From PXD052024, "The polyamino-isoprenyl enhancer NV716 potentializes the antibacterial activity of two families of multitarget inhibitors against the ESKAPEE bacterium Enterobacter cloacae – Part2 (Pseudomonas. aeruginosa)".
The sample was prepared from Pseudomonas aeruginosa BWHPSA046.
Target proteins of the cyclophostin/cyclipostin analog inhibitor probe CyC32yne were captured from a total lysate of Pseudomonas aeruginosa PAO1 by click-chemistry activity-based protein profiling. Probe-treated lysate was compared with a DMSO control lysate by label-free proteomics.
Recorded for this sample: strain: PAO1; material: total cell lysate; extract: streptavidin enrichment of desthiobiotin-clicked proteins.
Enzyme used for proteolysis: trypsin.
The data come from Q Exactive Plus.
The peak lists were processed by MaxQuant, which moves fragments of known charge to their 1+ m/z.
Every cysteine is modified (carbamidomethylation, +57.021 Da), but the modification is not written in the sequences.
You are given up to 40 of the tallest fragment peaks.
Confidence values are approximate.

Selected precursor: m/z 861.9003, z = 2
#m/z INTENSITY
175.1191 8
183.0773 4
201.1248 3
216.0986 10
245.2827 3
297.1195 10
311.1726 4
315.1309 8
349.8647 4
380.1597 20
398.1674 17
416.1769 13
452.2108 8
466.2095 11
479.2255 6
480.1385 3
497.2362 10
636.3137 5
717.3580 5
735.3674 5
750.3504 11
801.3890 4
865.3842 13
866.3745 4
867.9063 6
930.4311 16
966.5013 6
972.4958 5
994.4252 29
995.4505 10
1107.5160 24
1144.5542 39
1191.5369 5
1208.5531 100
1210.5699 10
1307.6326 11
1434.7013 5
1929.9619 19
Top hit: EANTVTLEDNGIGM[+15.9949]SR - 0.99
Modified residues: oxidation on M14; Elemental formula: C68H115N21O29S; Calculated monoisotopic mass: 1721.7890 Da; Explained intensity: 74%; Cleavages seen: 10 of 15; Protein match: Chaperone protein HtpG (htpG, Q9I3C5); Residues: 75-90
Explained peaks: 175.1191 -> y1, 183.0773 -> b2-H2O, 201.1248 -> internal TV, 216.0986 -> internal NT, 297.1195 -> b3-H2O, 315.1309 -> b3, 398.1674 -> b4-H2O, 416.1769 -> b4, 466.2095 -> y4, 497.2362 -> b5-H2O, 636.3137 -> y6, 750.3504 -> y7, 801.3890 -> y8-CH4SO, 865.3842 -> y8, 930.4311 -> y9-CH4SO, 994.4252 -> y9, 1107.5160 -> y10, 1144.5542 -> y11-CH4SO, 1191.5369 -> y11-NH3, 1208.5531 -> y11, 1307.6326 -> y12